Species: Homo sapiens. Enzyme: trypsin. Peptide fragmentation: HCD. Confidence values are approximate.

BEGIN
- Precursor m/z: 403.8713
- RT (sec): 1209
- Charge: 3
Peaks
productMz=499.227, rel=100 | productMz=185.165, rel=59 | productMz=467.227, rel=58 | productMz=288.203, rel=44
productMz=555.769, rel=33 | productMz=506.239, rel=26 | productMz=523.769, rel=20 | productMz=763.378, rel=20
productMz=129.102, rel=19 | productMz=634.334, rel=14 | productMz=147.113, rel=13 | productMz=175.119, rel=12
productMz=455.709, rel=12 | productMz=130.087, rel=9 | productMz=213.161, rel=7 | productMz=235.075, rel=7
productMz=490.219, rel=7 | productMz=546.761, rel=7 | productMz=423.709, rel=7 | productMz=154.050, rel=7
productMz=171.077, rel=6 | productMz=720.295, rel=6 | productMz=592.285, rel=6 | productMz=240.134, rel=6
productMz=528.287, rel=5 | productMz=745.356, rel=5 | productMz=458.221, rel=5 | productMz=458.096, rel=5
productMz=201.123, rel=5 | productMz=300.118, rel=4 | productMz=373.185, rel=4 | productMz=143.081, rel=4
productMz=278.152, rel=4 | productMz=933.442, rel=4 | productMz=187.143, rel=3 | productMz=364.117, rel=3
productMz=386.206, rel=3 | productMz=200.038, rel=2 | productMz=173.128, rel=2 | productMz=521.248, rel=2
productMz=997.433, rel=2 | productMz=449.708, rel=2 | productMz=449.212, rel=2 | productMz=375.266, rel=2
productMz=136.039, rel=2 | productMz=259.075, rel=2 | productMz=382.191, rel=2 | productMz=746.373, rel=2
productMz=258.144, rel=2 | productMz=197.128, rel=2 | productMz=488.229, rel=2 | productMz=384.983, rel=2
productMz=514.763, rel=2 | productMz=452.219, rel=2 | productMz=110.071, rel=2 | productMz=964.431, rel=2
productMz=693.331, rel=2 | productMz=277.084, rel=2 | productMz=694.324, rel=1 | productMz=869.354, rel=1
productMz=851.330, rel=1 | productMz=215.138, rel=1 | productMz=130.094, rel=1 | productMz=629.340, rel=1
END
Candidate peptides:
  VISM(ox)EKGGNMK (prob. 99%)
Chemical formula: C49H88N14O17S2; Calculated mass: 1208.5893 Da; Cleavages seen: 9 of 10; Measured neutral mass: 1208.592 Da; Residues whose order the peaks leave open: G8-N9
Ions assigned:
y(1)-H2O	129.102
y(1)-NH3	130.087
y(1)	147.113
int(IS-CO)	173.128
a(2)	185.165
int(IS)	201.123
b(2)	213.161
int(SM(ox))	235.075
int(EK-H2O)	240.134
int(EK)	258.144
int(M(ox)E-H2O)	259.075
int(M(ox)E)	277.084
y(2)	278.152
int(SM(ox)E)	364.117
y(7)-H2O++	373.185
y(7)++	382.191
y(8)-CH4SO++	423.709
y(4)	449.212
y(8)++	455.709
b(9)-NH3++	458.221
y(9)-CH4SO++	467.227
y(9)-H2O++	490.219
y(9)++	499.227
y(5)	506.239
y(10)-CH4SO++	523.769
y(10)-H2O++	546.761
y(10)++	555.769
y(6)	634.334
y(7)-H2O	745.356
y(7)	763.378
y(9)-CH4SO	933.442
y(9)	997.433